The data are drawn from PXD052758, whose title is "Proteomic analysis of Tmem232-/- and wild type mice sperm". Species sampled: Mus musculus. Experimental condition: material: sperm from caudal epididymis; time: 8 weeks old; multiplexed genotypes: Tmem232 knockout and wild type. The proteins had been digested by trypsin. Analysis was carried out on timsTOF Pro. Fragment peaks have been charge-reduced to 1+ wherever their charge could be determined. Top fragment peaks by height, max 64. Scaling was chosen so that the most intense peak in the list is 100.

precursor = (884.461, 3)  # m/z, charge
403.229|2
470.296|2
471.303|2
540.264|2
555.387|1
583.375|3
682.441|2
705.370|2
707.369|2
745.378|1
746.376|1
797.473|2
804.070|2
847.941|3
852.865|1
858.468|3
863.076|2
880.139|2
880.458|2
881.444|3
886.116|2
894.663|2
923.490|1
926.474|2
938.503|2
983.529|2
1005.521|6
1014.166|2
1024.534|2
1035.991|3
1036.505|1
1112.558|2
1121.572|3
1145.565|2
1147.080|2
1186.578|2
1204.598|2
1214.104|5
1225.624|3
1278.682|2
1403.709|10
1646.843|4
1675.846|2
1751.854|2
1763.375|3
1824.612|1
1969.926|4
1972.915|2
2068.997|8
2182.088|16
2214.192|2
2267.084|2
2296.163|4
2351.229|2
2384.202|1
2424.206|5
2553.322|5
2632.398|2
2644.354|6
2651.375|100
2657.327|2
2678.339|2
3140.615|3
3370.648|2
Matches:
  VKELLVDC[+57.0215]YKPTEAFINDLLDR	0.99
Theoretical neutral mass: 2650.3676 Da | Matched intensity: 62% | From protein: Protein phosphatase 1 regulatory subunit 14 (Ppp1r14bl, Q14BX6) | Protein positions: 119-140 | Measured neutral mass: 2650.361 Da
Identified fragments:
2651.375	p
2182.088	y18
1403.709	y12
2068.997	y17
1005.521	y8
2424.206	y20
1646.843	b14
1969.926	y16
858.468	y7
583.375	b5
847.941	y14(2+)
682.441	b6
403.229	y3
797.473	b7
470.296	b4
745.378	y6
555.387	a5